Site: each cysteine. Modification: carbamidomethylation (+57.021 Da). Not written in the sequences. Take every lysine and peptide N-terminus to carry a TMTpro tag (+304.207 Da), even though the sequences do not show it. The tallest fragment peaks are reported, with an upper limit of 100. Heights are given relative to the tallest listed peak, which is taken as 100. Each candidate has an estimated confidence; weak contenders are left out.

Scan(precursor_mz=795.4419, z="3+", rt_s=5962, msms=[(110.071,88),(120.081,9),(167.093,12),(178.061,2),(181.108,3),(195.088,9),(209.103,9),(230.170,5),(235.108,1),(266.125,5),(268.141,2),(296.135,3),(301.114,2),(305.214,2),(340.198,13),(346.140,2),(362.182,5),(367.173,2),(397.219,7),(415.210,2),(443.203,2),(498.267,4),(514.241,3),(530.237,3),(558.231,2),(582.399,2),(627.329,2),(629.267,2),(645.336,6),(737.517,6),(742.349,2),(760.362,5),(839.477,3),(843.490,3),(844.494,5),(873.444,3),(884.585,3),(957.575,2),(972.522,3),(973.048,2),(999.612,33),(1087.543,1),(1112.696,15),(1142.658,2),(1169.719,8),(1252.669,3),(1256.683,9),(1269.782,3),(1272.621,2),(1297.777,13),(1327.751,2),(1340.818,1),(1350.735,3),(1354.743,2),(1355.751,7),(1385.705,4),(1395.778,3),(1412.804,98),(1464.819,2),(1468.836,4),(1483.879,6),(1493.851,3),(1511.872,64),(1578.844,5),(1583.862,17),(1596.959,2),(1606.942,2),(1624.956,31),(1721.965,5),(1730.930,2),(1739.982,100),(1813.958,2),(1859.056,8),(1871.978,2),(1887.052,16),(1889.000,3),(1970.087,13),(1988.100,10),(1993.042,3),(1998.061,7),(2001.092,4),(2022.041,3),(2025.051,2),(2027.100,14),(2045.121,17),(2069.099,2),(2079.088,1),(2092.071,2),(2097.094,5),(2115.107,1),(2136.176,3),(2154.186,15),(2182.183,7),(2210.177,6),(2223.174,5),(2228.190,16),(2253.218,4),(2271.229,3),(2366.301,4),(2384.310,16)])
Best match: KFDLGQDVIDFTGHAL
Chance of being right: 0.99
Elemental formula: C97[13C]14H172N22[15N]4O31
Explained intensity: 80%
Protein match: Rab GDP dissociation inhibitor alpha (Gdi1, P50398)
Protein's organism: Rattus norvegicus
Peptide ends: one end was not made by the enzyme
Residues the ladder does not order: none
Peak assignments:
110.071: H immonium
120.081: F immonium
167.093: int(GH-28)
181.108: int(HA-28)
195.088: int(GH)
209.103: int(HA)
266.125: int(GHA)
296.135: int(TGH)
301.114: int(GQD)
305.214: whole tag
340.198: y3
367.173: int(TGHA)
397.219: y4
443.203: int(FTGH)
498.267: y5
627.329: y6-18
645.336: y6
737.517: b1
742.349: y7-18
760.362: y7
873.444: y8
884.585: b2
972.522: y9
999.612: b3
1087.543: y10
1112.696: b4
1169.719: b5
1269.782: a6
1272.621: y12
1297.777: b6
1385.705: y13
1395.778: b7-17
1412.804: b7
1483.879: a8
1493.851: b8-18
1511.872: b8
1596.959: a9
1606.942: b9-18
1624.956: b9
1721.965: b10-18
1739.982: b10
1859.056: a11
1887.052: b11
1970.087: b12-18
1988.100: b12
2027.100: b13-18
2045.121: b13
2154.186: a14
2182.183: b14
2253.218: b15
2384.310: parent

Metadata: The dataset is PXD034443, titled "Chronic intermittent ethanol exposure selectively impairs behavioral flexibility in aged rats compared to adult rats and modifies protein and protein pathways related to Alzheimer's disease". Organism(s): Rattus norvegicus. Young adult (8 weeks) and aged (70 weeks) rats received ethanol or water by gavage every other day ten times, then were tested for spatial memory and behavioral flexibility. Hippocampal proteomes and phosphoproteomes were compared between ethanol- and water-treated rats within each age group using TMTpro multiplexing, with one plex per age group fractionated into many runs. Experimental condition: material: hippocampus; time: young adult (8 weeks old at start); tmt mix: ethanol gavage and water gavage rats; fraction: 6. Enzymatic digestion was performed using trypsin. The mass spectrometer was Q Exactive HF.